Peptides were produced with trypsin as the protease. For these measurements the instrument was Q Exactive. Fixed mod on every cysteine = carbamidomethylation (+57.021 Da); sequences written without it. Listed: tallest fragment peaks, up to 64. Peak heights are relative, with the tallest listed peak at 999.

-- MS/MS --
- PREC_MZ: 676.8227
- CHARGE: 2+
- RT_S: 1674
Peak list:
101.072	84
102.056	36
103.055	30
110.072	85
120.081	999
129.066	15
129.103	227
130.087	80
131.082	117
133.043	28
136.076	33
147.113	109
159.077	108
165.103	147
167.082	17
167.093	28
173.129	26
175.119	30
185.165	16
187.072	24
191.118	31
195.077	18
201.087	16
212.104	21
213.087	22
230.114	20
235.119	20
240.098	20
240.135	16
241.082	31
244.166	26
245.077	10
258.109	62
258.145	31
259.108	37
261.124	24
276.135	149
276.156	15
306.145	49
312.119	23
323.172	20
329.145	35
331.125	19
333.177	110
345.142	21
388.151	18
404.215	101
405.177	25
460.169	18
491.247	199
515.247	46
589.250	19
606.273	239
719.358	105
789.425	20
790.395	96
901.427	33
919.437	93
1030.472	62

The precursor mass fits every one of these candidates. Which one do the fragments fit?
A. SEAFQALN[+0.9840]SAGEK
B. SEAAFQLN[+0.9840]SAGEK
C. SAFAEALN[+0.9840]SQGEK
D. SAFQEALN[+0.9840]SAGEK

D

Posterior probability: 99%
Assignments: immonium F at 120.081 | y6 at 606.273 | y1-H2O at 129.103 | y5 at 491.247 | int(FQ) at 276.135 | a2 at 131.082 | y3 at 333.177 | y1 at 147.113 | b2 at 159.077 | y7 at 719.358 | y4 at 404.215 | y8 at 790.395 | y9 at 919.437 | immonium Q at 101.072 | y1-NH3 at 130.087 | int(QE) at 258.109 | y10-NH3 at 1030.472 | b3 at 306.145 | y10-H2O²⁺ at 515.247 | immonium E at 102.056 | int(QEA) at 329.145 | y9-H2O at 901.427 | y2-H2O at 258.145 | int(FQE) at 405.177 | int(GE) at 187.072 | int(SAGE) at 345.142 | int(QE-H2O) at 240.098 | int(QE-CO) at 230.114 | int(N[+0.9840]SAG) at 331.125 | y6-NH3 at 589.250 | int(EA) at 201.087 | int(AG) at 129.066 | y2 at 276.156